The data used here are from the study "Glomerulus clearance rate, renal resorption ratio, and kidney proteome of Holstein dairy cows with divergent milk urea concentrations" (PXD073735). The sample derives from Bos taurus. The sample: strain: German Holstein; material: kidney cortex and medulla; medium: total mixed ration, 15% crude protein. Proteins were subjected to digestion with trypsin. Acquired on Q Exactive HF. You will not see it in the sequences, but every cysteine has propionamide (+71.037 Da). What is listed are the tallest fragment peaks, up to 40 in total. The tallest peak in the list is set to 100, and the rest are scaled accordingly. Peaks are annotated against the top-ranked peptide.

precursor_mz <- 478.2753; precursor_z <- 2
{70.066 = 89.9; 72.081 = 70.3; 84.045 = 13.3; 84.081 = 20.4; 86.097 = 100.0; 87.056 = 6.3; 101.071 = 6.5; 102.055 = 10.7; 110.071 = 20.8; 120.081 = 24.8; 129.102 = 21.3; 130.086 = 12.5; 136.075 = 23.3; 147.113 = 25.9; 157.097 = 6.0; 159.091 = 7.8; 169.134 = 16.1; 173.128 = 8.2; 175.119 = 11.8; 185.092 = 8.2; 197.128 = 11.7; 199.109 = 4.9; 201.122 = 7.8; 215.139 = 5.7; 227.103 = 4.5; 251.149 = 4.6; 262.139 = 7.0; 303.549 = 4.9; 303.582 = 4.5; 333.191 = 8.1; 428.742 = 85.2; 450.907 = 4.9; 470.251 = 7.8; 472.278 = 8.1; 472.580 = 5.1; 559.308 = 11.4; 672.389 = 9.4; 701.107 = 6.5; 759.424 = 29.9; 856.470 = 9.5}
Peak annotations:
y1 +K 147.113
y2 +D 262.139
y4 +PI 472.278
y5 +S 559.308
y6 +L 672.389
y7 +S 759.424
y8 +P 856.470
y8++ 428.742
b2 +VP 197.128
y1-H2O 129.102
y1-NH3 130.086
a2 169.134
int PS-CO 157.097
int SL-CO 173.128
int PS 185.092
int SL 201.122
imm. P 70.066
imm. V 72.081
imm. K-NH3 84.081
imm. L/I 86.097
First choice: VPSLSPIDK 0.99
Modifications: none
Share of listed intensity explained: 75%
Bond coverage: 7 of 8
Protein's organism: Bos taurus
Neutral mass: 954.536 Da
Order not shown by the fragments: P6-I7